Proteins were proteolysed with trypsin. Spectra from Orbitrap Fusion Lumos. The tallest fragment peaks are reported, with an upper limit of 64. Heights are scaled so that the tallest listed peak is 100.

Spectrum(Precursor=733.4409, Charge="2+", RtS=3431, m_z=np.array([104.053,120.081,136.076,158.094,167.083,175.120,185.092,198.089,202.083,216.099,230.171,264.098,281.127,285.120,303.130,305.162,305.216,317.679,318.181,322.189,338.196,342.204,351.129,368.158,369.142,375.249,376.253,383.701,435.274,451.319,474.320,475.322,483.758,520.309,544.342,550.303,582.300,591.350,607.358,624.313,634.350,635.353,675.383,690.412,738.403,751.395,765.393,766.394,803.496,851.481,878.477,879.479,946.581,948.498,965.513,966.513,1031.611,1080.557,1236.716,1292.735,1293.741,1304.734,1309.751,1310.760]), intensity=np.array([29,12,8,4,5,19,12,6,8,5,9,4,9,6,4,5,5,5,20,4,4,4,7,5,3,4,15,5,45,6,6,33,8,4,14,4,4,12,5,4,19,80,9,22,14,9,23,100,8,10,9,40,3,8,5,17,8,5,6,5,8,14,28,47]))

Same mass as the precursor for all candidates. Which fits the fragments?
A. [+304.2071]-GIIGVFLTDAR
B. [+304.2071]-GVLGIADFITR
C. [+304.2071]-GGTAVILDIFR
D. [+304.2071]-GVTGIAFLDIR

The answer is C. Matching the b and y ions to the spectrum gives 3 for A, 1 for B, 10 for C and 2 for D.

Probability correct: 0.99
Peak identities: 120.081: Imm-F, 158.094: y1-NH3, 175.120: y1, 305.162: y2-NH3, 305.216: cleaved tag, 322.189: y2, 435.274: y3, 520.309: b3, 550.303: y4, 591.350: b4, 690.412: b5, 803.496: b6, 946.581: y8, 1031.611: b8